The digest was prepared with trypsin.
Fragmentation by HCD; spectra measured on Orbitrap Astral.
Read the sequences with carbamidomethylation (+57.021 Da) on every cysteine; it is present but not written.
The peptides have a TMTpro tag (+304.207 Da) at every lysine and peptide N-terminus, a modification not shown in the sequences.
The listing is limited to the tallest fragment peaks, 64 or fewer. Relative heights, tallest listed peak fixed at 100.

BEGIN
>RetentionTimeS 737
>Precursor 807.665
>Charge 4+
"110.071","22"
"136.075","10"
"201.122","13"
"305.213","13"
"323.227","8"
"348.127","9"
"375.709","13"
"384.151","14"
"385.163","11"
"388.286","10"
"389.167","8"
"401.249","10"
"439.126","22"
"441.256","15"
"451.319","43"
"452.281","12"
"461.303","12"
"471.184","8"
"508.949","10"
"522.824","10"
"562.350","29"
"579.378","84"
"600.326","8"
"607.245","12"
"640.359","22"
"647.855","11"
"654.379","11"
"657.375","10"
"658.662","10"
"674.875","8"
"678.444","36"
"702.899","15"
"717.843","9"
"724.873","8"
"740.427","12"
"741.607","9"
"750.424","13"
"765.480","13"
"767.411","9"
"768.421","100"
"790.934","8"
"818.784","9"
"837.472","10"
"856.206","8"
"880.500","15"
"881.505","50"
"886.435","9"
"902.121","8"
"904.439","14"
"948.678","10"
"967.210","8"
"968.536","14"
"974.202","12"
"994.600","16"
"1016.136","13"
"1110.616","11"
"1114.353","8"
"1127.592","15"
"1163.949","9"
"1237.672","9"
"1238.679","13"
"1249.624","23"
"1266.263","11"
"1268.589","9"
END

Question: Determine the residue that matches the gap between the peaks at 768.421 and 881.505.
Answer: The separation is 113.084, consistent with leucine or isoleucine (L/I) at residue mass 113.084.

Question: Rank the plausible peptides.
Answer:
1. FTSQLLDQGTSQCYDVLSSDVQK [secure, 98%]

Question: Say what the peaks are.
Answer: 451.319 y1 +K | 579.378 y2 +Q | 678.444 y3 +V | 880.500 y5 +SD | 647.855 y9^2 | 452.281 b1 +F | 640.359 b3 +TS | 768.421 b4 +Q | 881.505 b5 +L | 994.600 b6 +L | 1237.672 b8 +DQ | 562.350 y2-NH3 | 740.427 a4 | 201.122 int LS | 389.167 int SSDV | 439.126 int CYD | 136.075 imm. Y | 305.213 intact tag | 1238.679 b8+i

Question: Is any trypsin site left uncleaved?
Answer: None were missed.